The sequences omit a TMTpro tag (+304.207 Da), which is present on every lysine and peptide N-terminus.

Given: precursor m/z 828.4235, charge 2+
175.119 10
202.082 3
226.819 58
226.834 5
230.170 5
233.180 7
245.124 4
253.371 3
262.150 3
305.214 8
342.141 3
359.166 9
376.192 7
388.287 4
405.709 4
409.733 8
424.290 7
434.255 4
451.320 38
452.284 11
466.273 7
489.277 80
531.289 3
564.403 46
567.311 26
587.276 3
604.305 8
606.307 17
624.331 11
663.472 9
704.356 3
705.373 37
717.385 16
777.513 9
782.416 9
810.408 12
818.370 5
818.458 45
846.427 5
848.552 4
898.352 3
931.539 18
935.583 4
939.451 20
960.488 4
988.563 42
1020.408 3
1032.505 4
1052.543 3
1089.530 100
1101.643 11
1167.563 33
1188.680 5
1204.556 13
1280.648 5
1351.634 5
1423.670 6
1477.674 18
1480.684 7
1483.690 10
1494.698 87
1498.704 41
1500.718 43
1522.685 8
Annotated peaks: y1 (175.119); y2 (262.150); y3 (376.192); y4 (489.277); y5 (604.305); y6 (717.385); y7 (846.427); y8 (1032.505); y9 (1089.530); y10 (1204.556); b1 (452.284); b2 (567.311); b3 (624.331); b4 (810.408); b5 (939.451); b6 (1052.543); b7 (1167.563); b8 (1280.648); y2-NH3 (245.124); y3-NH3 (359.166); y5-NH3 (587.276); a1 (424.290); a4 (782.416); whole tag (305.214)
Candidates, best first:
  FN(deam)GWELDINSR (prob. 99%)
Monoisotopic mass: 1654.8276 Da | Intensity explained: 39% | Backbone bonds with an ion: 10 of 10 | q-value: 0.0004

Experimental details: The protease used was trypsin. Acquired on Orbitrap Fusion Lumos.